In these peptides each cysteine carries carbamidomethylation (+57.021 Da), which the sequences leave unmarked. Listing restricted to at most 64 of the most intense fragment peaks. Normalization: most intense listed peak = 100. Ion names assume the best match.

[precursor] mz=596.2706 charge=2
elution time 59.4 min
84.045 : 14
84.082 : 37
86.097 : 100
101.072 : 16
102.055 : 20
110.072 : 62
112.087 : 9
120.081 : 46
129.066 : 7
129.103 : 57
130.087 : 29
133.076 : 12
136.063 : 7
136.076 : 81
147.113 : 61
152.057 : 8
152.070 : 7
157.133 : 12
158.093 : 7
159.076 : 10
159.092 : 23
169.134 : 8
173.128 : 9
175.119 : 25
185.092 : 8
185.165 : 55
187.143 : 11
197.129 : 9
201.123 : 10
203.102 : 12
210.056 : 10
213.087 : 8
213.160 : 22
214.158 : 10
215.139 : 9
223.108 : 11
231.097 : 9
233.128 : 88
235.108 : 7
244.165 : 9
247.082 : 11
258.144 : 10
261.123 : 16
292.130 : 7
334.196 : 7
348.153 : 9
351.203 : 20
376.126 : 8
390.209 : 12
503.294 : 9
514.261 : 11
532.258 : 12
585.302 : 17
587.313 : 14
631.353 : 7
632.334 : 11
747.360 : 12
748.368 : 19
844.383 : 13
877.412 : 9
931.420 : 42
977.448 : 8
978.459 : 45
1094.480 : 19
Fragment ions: 147.113: y1+ +K, 351.203: y3+ +GF, 514.261: y4+ +Y, 585.302: y5+ +A, 844.383: y8+ +SGD, 931.420: y9+ +S, 1094.480: y10+ +Y, 261.123: b2+ +PY, 348.153: b3+ +S, 129.103: y1-H2O+, 130.087: y1-NH3+, 233.128: a2+, 292.130: internal-AYG, 84.082: K-NH3 immonium, 120.081: F immonium, 136.076: Y immonium
First choice: PYSSGDAYGFK
Confidence: very high, 99%
Modifications: none
Molecular formula: C55H74N12O18
Calculated monoisotopic mass: 1190.5244 Da
Matched intensity: 42%
Bonds covered: 7 of 10
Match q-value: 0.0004
Source protein: Vacuolar protein sorting-associated protein 13 (vps-13a, Q94010)
Protein positions: 3090-3100
Protein's organism: Caenorhabditis elegans

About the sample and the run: The study's record names Caenorhabditis elegans and Homo sapiens. The protein sample was treated with trypsin for digestion. Spectra from Q Exactive HF, fragmentation method HCD.